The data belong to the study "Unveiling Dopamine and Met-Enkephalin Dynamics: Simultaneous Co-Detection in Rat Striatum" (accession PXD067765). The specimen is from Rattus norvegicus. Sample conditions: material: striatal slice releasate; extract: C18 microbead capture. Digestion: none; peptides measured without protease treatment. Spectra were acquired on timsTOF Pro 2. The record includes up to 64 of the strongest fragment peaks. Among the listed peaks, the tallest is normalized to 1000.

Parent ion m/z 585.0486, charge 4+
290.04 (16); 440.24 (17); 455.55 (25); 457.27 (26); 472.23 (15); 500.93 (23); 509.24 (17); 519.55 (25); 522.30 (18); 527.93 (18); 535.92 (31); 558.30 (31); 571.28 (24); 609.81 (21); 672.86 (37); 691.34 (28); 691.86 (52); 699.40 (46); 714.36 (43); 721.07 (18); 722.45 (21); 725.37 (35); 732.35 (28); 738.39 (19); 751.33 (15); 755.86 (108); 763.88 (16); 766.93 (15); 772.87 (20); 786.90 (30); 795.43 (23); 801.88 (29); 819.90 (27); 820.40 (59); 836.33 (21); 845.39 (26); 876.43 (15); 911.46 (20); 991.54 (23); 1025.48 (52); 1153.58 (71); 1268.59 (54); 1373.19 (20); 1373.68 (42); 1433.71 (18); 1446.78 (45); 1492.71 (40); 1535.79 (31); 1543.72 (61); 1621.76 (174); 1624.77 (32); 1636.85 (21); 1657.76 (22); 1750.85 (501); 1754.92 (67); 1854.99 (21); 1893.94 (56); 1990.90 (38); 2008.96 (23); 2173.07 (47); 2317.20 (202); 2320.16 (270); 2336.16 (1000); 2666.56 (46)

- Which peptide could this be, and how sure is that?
  KSIQEIQELDKDDESLRKY
Probability correct: 99%

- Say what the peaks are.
  440.24 [b4-NH3]; 457.27 [b4]; 691.34 [y11²⁺]; 699.40 [b6]; 714.36 [b12²⁺]; 755.86 [y12²⁺]; 795.43 [y6]; 819.90 [y13²⁺]; 876.43 [y14²⁺]; 1025.48 [y8]; 1153.58 [y9]; 1268.59 [y10]; 1492.71 [y12-H2O]; 1621.76 [y13-NH3]; 2008.96 [y16]

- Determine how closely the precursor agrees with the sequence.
  The mass error is -8.8 ppm, as the calculated m/z is 585.0538.

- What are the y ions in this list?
  y6, y8, y9, y10, y11, y12, y13, y14 and y16.